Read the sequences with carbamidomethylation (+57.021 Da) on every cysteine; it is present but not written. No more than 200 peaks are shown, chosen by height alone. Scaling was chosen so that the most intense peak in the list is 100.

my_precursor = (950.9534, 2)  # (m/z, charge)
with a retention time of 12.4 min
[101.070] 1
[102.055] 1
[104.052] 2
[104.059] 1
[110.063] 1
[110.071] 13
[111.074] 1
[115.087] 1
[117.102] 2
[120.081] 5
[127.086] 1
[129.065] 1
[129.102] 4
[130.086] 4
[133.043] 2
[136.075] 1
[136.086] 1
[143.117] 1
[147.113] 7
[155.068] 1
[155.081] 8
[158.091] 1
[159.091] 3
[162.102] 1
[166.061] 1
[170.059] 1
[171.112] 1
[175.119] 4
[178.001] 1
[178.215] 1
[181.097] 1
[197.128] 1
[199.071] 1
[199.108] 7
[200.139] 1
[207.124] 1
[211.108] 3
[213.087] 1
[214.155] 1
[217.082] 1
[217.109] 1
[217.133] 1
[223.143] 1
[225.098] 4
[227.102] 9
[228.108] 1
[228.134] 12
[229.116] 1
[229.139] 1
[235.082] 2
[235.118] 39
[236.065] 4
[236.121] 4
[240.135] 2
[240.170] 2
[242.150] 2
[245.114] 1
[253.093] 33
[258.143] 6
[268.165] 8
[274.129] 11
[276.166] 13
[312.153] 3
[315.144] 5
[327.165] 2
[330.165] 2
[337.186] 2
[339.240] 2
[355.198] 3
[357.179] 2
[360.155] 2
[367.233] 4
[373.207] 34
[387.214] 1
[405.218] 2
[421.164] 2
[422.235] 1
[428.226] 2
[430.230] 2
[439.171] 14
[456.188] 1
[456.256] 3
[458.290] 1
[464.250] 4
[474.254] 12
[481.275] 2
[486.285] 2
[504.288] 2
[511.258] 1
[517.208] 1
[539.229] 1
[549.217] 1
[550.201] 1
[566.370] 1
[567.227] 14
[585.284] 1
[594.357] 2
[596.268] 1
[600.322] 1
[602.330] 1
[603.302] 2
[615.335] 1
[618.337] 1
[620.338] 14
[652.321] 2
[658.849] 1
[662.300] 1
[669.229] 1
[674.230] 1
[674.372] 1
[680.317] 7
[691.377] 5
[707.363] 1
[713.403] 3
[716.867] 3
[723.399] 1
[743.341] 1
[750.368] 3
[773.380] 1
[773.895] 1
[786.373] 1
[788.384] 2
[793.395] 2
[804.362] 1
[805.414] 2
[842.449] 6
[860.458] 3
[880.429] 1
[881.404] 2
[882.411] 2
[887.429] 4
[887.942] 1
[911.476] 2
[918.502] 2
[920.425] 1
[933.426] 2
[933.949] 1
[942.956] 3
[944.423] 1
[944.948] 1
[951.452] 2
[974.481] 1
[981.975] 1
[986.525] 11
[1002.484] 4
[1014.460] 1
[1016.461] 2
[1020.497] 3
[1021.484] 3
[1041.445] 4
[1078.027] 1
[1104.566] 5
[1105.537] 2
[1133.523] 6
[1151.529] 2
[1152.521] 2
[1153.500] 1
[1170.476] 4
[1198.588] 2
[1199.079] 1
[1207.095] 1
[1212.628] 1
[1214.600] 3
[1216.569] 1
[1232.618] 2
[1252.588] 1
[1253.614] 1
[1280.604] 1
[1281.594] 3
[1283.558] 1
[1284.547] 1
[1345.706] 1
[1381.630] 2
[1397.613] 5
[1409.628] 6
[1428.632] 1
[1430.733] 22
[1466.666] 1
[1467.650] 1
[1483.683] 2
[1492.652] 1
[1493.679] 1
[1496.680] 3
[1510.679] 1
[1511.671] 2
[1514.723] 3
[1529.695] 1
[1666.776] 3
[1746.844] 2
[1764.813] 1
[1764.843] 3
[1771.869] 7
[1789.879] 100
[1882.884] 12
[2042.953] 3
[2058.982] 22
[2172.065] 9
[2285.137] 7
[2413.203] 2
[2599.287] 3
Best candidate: HPGIVNLECMFETPEK
Probability: 99%
Modified residues: only the fixed ones | Chemical formula: C83H129N21O26S2 | Theoretical neutral mass: 1899.8859 Da | Precursor mass error: +3.3 ppm | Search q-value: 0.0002 | Order not shown by the fragments: G3-I4, P14-E15
Fragment annotation: imm E = 102.06, imm M = 104.05, imm H = 110.07, imm H iso1 = 111.07, imm F = 120.08, y1-H2O = 129.10, y1-NH3 = 130.09, imm C(cam) = 133.04, y1 = 147.11, a2 = 207.12, b2-H2O = 217.11, b2 = 235.12, b2 iso1 = 236.12, y2-H2O = 258.14, internal PGI = 268.17, b3-H2O = 274.13, y3-H2O = 355.20, internal NLE = 357.18, internal PGIV = 367.23, y3 = 373.21, b4-H2O = 387.21, b4 = 405.22, y4 = 474.25, internal PGIVN = 481.28, b5-H2O = 486.29, b5 = 504.29, internal NLEC = 517.21, y5-H2O = 585.28, internal PGIVNL = 594.36, b6-H2O = 600.32, y5 = 603.30, b6 = 618.34, b7-H2O = 713.40, y6 = 750.37, b14-H2O++ = 804.36, b8-H2O = 842.45, b8 = 860.46, y7 = 881.40, y15++ = 882.41, b9-H2O = 1002.48, b9 = 1020.50, y8 = 1041.45, b10-H2O = 1133.52, b10 = 1151.53, y9 = 1170.48, b11-H2O = 1280.60, b11-NH3 = 1281.59, y10 = 1283.56, y11 = 1397.61, b12-H2O = 1409.63, y12 = 1496.68, b13-H2O = 1510.68, b13-NH3 = 1511.67, y14 = 1666.78

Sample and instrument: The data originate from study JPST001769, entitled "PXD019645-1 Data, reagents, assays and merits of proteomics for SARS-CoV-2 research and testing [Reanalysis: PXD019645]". Enzyme used for proteolysis: trypsin. The mass spectrometer used for acquisition was Orbitrap Fusion Lumos.